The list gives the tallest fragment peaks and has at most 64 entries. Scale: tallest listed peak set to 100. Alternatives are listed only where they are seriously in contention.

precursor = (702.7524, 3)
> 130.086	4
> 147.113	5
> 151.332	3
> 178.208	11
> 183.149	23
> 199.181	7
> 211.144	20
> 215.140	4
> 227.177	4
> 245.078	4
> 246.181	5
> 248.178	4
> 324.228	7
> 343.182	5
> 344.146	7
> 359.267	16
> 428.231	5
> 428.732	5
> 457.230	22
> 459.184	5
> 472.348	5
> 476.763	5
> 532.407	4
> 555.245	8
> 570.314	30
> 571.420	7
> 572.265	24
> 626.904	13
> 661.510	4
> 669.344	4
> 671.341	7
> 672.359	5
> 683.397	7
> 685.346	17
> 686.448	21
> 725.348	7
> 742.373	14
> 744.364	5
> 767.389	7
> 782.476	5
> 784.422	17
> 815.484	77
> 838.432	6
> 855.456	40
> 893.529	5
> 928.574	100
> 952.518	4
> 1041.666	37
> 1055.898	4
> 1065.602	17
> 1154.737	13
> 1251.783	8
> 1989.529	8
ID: ITDNQLVAPLIIEDVILVK (prob. 0.99)
Monoisotopic mass: 2105.2348 Da
Precursor mass error: +0.3 ppm
Matched intensity: 77%
Backbone bonds with an ion: 15 of 18
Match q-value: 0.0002
Measured neutral mass: 2105.235 Da
Residues whose order the peaks leave open: I1-T2, D3-Q5
Fragment matches: y(1)-NH3+ = 130.086, y(1)+ = 147.113, int PL-CO = 183.149, int LI-CO = 199.181, int PL = 211.144, b(2)+ = 215.140, int LI = 227.177, int ED = 245.078, y(2)+ = 246.181, int PLI = 324.228, int EDV = 344.146, y(3)+ = 359.267, int IEDV = 457.230, int TDNQ = 459.184, y(4)+ = 472.348, b(5)-NH3+ = 555.245, y(5)+ = 571.420, b(5)+ = 572.265, b(6)+ = 685.346, y(6)+ = 686.448, b(7)-NH3+ = 767.389, b(7)+ = 784.422, y(7)+ = 815.484, b(8)-NH3+ = 838.432, b(8)+ = 855.456, y(8)+ = 928.574, b(9)+ = 952.518, y(9)+ = 1041.666, b(10)+ = 1065.602, y(10)+ = 1154.737, y(11)+ = 1251.783

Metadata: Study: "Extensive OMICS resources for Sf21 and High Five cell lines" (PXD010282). Species listed for the study: Spodoptera frugiperda and Trichoplusia ni. The sample: strain: High Five; material: cells; extract: tryptic peptides, high pH reversed-phase prefractionated; method: MaxQuant Andromeda peak list, HCD FTMS. Digestion enzyme: trypsin. These are deconvoluted peaks, so an ion of higher charge, the precursor included, can appear at its 1+ m/z.